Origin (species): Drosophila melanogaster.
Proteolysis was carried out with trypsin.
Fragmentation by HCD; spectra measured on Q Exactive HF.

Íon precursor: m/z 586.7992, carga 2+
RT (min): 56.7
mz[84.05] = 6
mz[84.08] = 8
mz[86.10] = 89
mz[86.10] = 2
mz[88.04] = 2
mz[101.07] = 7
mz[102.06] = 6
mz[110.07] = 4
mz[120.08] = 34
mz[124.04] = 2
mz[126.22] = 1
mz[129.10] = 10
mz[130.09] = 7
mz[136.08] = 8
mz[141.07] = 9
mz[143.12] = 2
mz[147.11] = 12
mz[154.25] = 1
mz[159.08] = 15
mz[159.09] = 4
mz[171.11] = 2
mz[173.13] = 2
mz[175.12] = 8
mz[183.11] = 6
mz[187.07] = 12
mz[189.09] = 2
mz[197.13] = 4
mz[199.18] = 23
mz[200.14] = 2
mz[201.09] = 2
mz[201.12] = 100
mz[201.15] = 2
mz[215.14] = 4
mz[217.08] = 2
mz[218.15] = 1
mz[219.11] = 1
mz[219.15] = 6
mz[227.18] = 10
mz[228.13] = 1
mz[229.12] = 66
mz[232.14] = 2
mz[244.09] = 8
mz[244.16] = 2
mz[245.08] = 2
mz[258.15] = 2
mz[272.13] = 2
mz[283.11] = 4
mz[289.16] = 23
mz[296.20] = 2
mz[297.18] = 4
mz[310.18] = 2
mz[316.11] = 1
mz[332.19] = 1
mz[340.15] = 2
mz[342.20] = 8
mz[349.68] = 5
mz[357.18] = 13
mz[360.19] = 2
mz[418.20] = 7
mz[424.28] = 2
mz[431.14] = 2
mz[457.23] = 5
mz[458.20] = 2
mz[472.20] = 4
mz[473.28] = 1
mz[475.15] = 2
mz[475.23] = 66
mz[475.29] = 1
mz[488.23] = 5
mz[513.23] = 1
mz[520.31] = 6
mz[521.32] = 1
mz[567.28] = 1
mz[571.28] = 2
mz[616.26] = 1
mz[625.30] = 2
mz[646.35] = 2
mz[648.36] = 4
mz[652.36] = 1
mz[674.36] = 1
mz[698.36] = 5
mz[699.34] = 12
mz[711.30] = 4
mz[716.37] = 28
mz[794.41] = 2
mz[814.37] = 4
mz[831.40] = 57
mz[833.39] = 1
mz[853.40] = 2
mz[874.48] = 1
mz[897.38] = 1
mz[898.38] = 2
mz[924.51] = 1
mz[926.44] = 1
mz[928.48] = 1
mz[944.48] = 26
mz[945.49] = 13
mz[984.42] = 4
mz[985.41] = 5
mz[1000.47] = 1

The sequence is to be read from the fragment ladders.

Precursor neutral mass is 1171.584 Da (m/z 586.7992, charge state 2+).

y ions in order from the C-terminus, measured from water plus a proton (19.018):
y1 175.12: +156.10 = R
y2 232.14: +57.02 = G
y3 289.16: +57.02 = G
y4 418.20: +129.04 = E
y5 475.23: +57.03 = G
y7 716.37: +241.14 = a gap that may be L/I + Q (this step gives no order)
y8 831.40: +115.03 = D
y9 944.48: +113.08 = L/I
From the last y ion to the whole peptide (MH+): 228.11 = a gap that may be D + L/I, or E + V, or M + P (this step gives no order)

b ladder, read from the N-terminal end, beginning with a proton (1.007):
b2 229.12: +228.11 = a gap that may be D + L/I, or E + V, or M + P (this step gives no order)
b3 342.20: +113.08 = L/I
b4 457.23: +115.03 = D

Result: [228.11]LD[241.14]GEGGR, incomplete where a mass is shown. L stands for leucine or isoleucine, which have the same mass.

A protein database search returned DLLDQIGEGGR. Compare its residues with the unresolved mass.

- DL: calculated 228.111, observed 228.11
- QI: calculated 241.143, observed 241.14
The peptide's calculated mass is 1171.583 Da.

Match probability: 99%
Ion assignments: 84.05: Imm-E-H2O | 86.10: Imm-L/I | 88.04: a1 | 101.07: Imm-Q | 102.06: Imm-E | 143.12: internal IG-CO | 159.08: internal GE-CO | 171.11: internal IG | 175.12: y1 | 187.07: internal GE | 199.18: internal LL-CO | 201.12: a2 | 227.18: internal LL | 229.12: b2 | 232.14: y2 | 244.09: internal DQ | 272.13: y3-NH3 | 289.16: y3 | 342.20: b3 | 349.68: y7-H2O++ | 357.18: internal LDQ | 418.20: y4 | 457.23: b4 | 458.20: y5-NH3 | 475.23: y5 | 567.28: b5-H2O | 571.28: y6-NH3 | 699.34: y7-NH3 | 716.37: y7 | 814.37: y8-NH3 | 831.40: y8 | 944.48: y9